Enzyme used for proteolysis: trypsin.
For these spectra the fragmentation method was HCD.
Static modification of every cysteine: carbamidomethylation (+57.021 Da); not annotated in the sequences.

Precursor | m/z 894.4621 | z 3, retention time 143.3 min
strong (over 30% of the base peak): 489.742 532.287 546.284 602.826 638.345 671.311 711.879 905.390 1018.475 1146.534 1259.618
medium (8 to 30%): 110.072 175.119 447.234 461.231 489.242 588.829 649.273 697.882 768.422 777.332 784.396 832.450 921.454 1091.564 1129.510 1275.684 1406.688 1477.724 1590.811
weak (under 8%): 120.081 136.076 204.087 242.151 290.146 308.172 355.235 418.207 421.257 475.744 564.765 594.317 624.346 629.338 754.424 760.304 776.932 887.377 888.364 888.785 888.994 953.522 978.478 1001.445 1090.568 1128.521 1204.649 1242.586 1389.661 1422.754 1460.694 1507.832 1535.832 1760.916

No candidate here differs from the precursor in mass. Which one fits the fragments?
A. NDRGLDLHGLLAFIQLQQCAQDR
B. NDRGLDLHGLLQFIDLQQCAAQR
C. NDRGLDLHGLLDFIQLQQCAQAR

The answer is A. In terms of matched b and y ions, the counts are 32 for A, 14 for B and 14 for C.

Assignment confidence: high
Labelled peaks: immonium H = 110.07 | immonium F = 120.08 | y1 = 175.12 | int(IQ) = 242.15 | y2 = 290.15 | int(LHG) = 308.17 | int(IQL) = 355.24 | y3 = 418.21 | int(LHGL) = 421.26 | b8^2+ = 461.23 | y4 = 489.24 | b9^2+ = 489.74 | b10^2+ = 546.28 | y9-H2O^2+ = 564.77 | b11-NH3^2+ = 594.32 | b11^2+ = 602.83 | b12-H2O^2+ = 629.34 | b12^2+ = 638.35 | y5 = 649.27 | b6 = 671.31 | b13^2+ = 711.88 | y6-NH3 = 760.30 | b14^2+ = 768.42 | y6 = 777.33 | b7 = 784.40 | b15^2+ = 832.45 | y7-H2O = 887.38 | y7-NH3 = 888.36 | p-NH3^3+ = 888.79 | b16^2+ = 888.99 | y7 = 905.39 | b8 = 921.45 | b9 = 978.48 | y8-NH3 = 1001.45 | y8 = 1018.48 | b10 = 1091.56 | y9-H2O = 1128.52 | y9-NH3 = 1129.51 | y9 = 1146.53 | b11 = 1204.65 | y10-NH3 = 1242.59 | y10 = 1259.62 | b12 = 1275.68 | y11-NH3 = 1389.66 | y11 = 1406.69 | b13 = 1422.75 | y12-NH3 = 1460.69 | y12 = 1477.72 | a14 = 1507.83 | b14 = 1535.83 | y13 = 1590.81 | y15 = 1760.92